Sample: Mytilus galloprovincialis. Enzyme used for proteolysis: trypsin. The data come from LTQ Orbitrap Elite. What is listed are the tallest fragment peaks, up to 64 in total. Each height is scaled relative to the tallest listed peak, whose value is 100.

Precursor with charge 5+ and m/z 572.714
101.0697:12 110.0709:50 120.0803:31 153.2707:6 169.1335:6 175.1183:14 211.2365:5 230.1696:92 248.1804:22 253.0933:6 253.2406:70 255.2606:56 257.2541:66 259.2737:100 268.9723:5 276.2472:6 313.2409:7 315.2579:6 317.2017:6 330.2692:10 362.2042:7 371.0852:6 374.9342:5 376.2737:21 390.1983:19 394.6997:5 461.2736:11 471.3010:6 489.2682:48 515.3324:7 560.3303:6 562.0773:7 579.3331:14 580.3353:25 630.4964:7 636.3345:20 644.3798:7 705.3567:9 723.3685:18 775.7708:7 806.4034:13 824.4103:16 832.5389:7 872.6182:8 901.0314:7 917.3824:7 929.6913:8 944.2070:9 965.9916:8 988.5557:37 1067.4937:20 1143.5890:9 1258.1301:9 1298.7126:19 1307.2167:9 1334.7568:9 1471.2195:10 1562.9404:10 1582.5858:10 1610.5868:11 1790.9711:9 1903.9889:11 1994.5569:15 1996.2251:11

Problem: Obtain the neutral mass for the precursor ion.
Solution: That works out to 2858.534 Da: (m/z − 1.00728) × 5.

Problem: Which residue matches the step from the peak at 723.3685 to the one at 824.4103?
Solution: Difference 101.0418, in line with threonine (T) (residue mass 101.0477).

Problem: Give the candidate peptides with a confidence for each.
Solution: [TMT6plex]-C[Carbamidomethyl]VFSTQDHK[TMT6plex]PVNPTEK[TMT6plex]ER, almost certain

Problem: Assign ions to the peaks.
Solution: 101.07: imm(Q), 110.07: imm(H), 120.08: imm(F), 175.12: y1, 230.17: whole tag, 362.20: a1, 390.20: b1, 461.27: a2, 489.27: b2, 636.33: b3, 644.38: y3-NH3, 705.36: b4-H2O, 723.37: b4, 806.40: b5-H2O, 824.41: b5, 988.56: y6, 1067.49: b7, 1298.71: y9

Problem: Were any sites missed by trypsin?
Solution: 1 skipped, after K16.

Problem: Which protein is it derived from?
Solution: Protein phosphatase 1B (MGAL_10B087211, A0A8B6FGQ8), residues 164 to 181.

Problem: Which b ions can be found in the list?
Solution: b1, b2, b3, b4, b5 and b7.

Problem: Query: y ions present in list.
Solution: y1, y6 and y9.